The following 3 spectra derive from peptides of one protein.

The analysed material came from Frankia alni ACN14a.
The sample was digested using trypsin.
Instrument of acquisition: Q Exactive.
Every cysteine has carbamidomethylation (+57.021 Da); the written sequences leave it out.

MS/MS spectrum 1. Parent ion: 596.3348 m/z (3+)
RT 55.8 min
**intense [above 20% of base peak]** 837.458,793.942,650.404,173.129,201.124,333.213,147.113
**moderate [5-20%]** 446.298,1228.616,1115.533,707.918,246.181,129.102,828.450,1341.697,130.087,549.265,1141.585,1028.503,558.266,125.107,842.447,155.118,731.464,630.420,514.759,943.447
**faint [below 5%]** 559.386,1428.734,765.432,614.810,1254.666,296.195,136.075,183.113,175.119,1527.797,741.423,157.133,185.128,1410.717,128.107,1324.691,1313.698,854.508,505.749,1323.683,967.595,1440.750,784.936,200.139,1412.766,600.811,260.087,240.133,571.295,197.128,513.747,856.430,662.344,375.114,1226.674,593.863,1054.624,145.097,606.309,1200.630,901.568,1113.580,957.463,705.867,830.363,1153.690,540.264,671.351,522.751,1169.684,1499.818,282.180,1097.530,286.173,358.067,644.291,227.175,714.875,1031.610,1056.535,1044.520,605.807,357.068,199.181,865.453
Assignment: LSGDDIREGLTAIISVK (near certain, 99%)
Fragment assignments:
147.113,y1
246.181,y2
333.213,y3
446.298,y4
559.386,y5
630.420,y6
731.464,y7
901.568,y9
593.863,y11 2+
650.404,y12 2+
707.918,y13 2+
765.432,y14 2+
793.942,y15 2+
837.458,y16 2+
201.124,b2
943.447,b9
1056.535,b10
1228.616,b12
614.810,b12 2+
1341.697,b13
671.351,b13 2+
129.102,y1-H2O
130.087,y1-NH3
1169.684,y11-NH3
784.936,y15-H2O 2+
828.450,y16-H2O 2+
183.113,b2-H2O
240.133,b3-H2O
605.807,b12-H2O 2+
1323.683,b13-H2O
662.344,b13-H2O 2+
173.129,a2
1200.630,a12
1313.698,a13
157.133,internal AI-CO
185.128,internal AI
199.181,internal II-CO
227.175,internal II
260.087,internal SGD
375.114,internal SGDD
1324.691,b13-H2O M+1

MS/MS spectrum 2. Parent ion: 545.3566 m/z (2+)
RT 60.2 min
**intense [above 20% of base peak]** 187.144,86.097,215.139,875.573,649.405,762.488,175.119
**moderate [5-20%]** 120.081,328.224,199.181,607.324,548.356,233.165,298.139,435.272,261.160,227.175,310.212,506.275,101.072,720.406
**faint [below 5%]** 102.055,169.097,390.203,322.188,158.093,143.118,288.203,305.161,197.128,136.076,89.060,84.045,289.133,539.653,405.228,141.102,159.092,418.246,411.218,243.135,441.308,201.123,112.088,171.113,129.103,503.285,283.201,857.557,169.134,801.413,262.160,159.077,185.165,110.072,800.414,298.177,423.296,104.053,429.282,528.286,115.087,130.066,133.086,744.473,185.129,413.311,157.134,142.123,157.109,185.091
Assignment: TLLLTLLFR (near certain, 99%)
Fragment assignments:
175.119,y1
322.188,y2
435.272,y3
548.356,y4
649.405,y5
762.488,y6
875.573,y7
215.139,b2
328.224,b3
441.308,b4
157.109,y1-H2O
158.093,y1-NH3
305.161,y2-NH3
418.246,y3-NH3
744.473,y6-H2O
857.557,y7-H2O
429.282,y7-H2O 2+
197.128,b2-H2O
310.212,b3-H2O
423.296,b4-H2O
187.144,a2
413.311,a4
199.181,internal LL-CO
227.175,internal LL
233.165,internal LF-CO
261.160,internal LF
86.097,immonium L/I
112.088,immonium R-NH3
120.081,immonium F

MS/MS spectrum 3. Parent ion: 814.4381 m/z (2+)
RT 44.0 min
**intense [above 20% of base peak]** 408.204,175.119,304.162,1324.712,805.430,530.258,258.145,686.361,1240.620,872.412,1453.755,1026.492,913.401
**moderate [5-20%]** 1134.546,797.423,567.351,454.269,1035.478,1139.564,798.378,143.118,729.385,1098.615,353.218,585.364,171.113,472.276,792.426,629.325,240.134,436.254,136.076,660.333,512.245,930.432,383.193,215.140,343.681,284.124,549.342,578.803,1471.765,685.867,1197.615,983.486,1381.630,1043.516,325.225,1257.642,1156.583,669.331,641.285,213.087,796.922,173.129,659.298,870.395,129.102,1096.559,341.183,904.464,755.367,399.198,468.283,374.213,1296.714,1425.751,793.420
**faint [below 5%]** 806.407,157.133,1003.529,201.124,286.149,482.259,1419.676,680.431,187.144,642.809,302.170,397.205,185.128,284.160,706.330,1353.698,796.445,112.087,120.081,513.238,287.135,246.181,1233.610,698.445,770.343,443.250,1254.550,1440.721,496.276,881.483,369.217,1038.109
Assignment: GLSITLIDERPEER (near certain, 99%)
Fragment assignments:
175.119,y1
304.162,y2
530.258,y4
686.361,y5
930.432,y7
1043.516,y8
578.803,y9 2+
1257.642,y10
629.325,y10 2+
685.867,y11 2+
729.385,y12 2+
171.113,b2
258.145,b3
472.276,b5
585.364,b6
698.445,b7
1098.615,b10
1324.712,b12
1453.755,b13
286.149,y2-H2O
287.135,y2-NH3
512.245,y4-H2O
669.331,y5-NH3
798.378,y6-NH3
913.401,y7-NH3
1026.492,y8-NH3
1139.564,y9-NH3
1240.620,y10-NH3
1353.698,y11-NH3
1440.721,y12-NH3
240.134,b3-H2O
353.218,b4-H2O
454.269,b5-H2O
567.351,b6-H2O
680.431,b7-H2O
143.118,a2
1296.714,a12
1425.751,a13
805.430,prec-H2O 2+
173.129,internal LS-CO
187.144,internal IT-CO
201.124,internal LS
215.140,internal IT
284.160,internal SIT-H2O
302.170,internal SIT
443.250,internal TLID
112.087,immonium R-NH3
Likely also present: LPDAVVYPDGEEAVR/2 at m/z 815.41, with b4 397.205, b5 496.276, y6 660.333, y8 872.412, y9 1035.478, y10 1134.546, y11 1233.610, y13 1419.676

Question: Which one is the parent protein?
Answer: DNA gyrase subunit B (gyrB, Q0RUP2).

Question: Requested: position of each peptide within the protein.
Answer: GLSITLIDERPEER (208-221), LSGDDIREGLTAIISVK (327-343), TLLLTLLFR (524-532).

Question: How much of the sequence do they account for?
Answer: Coverage 6% (40/656 residues).